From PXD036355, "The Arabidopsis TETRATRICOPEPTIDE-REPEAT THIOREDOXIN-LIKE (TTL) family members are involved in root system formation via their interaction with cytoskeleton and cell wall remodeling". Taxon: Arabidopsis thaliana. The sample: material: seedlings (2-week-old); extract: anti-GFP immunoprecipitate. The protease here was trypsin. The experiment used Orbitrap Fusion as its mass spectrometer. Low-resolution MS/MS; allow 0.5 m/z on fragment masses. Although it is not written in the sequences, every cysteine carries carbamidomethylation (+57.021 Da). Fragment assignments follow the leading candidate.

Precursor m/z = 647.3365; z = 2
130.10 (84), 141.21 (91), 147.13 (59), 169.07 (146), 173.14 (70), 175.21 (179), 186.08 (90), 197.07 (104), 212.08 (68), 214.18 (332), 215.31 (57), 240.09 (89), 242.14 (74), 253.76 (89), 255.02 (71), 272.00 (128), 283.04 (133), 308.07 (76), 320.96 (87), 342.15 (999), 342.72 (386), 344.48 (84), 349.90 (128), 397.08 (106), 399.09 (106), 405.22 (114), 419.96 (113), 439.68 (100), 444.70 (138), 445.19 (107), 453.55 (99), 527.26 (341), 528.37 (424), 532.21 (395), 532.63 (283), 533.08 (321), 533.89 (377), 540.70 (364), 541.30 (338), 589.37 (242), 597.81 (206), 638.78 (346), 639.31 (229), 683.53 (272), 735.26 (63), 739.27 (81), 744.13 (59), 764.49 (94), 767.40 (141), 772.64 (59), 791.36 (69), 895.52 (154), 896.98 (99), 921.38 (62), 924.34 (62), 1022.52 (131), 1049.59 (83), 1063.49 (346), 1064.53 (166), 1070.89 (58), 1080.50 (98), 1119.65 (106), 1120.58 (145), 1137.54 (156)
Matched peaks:
| m/z | ion |
|---|---|
| 175.21 | y1 |
| 272.00 | y2 |
| 527.26 | y5 |
| 683.53 | y6 |
| 342.15 | y6^2+ |
| 1080.50 | y10 |
| 540.70 | y10^2+ |
| 597.81 | y11^2+ |
| 214.18 | b2 |
| 767.40 | b7 |
| 1022.52 | b10 |
| 1119.65 | b11 |
| 255.02 | y2-NH3 |
| 895.52 | y8-NH3 |
| 197.07 | b2-NH3 |
| 186.08 | a2 |
| 283.04 | a3 |
| 638.78 | parent-H2O^2+ |
Plausible peptides:
- VNPANDRPSAPR (99%)
Mods: none
Molecular formula: C53H88N20O18
Theoretical neutral mass: 1292.6585 Da
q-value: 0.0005
Order not fixed by the main ion series: P3-D6, P8-A10